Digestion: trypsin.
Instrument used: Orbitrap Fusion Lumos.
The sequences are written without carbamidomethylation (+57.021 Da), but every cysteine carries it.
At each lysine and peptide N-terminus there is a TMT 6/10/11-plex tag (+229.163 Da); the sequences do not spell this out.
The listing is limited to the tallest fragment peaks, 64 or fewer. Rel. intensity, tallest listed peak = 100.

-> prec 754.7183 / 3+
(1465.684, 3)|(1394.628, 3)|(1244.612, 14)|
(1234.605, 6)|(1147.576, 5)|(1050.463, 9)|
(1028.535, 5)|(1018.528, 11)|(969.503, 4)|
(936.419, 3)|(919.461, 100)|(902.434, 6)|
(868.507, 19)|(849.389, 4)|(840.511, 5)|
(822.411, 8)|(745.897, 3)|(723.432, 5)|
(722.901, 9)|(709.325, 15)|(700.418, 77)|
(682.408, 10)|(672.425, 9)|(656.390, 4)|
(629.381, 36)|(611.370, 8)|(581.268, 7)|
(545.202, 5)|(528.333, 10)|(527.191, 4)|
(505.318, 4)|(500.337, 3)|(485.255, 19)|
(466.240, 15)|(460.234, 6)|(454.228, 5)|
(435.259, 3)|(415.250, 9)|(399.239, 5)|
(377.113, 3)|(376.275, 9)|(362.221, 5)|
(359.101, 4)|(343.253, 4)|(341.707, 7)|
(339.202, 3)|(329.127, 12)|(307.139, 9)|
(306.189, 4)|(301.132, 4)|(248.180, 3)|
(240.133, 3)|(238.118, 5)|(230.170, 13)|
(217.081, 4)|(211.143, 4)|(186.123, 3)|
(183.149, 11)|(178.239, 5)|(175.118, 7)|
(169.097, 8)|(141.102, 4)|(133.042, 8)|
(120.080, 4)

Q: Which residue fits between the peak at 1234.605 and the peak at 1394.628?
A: Gap: 160.023 | Match: cysteine (C) with carbamidomethylation | Residue mass: 160.031

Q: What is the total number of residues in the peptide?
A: 18 residues.

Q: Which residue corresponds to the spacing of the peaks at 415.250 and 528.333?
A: A gap of 113.083 fits leucine or isoleucine (L/I), residue mass 113.084.

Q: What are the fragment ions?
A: 175.118 = y1, 466.240 = y3, 581.268 = y4, 709.325 = y5, 822.411 = y6, 919.461 = y7, 460.234 = y7(2+), 1018.528 = y8, 1147.576 = y9, 1234.605 = y10, 1394.628 = y11, 1465.684 = y12, 415.250 = b2, 528.333 = b3, 629.381 = b4, 700.418 = b5, 868.507 = b7, 1028.535 = b8, 1244.612 = b10, 902.434 = y7-17, 611.370 = b4-18, 682.408 = b5-18, 500.337 = a3, 672.425 = a5, 840.511 = a7, 141.102 = int(AP-28), 169.097 = int(AP), 183.149 = int(PL-28), 211.143 = int(PL), 217.081 = int(SE), 240.133 = int(APA), 329.127 = int(PAC), 339.202 = int(PLQ), 359.101 = int(CSE-18), 377.113 = int(CSE), 454.228 = int(PLQD), 545.202 = int(PACSE), 133.042 = C(cam) immonium, 230.170 = cleaved tag

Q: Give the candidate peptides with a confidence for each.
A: GQLTAPACSEVPLQDYQR (99%)

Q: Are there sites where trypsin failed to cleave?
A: Zero missed sites.

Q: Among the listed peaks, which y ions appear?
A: y1, y3, y4, y5, y6, y7, y8, y9, y10, y11 and y12.

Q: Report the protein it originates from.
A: Enoyl-[acyl-carrier-protein] reductase, mitochondrial (MECR, A0ABI8A2H0), residues 262 to 279.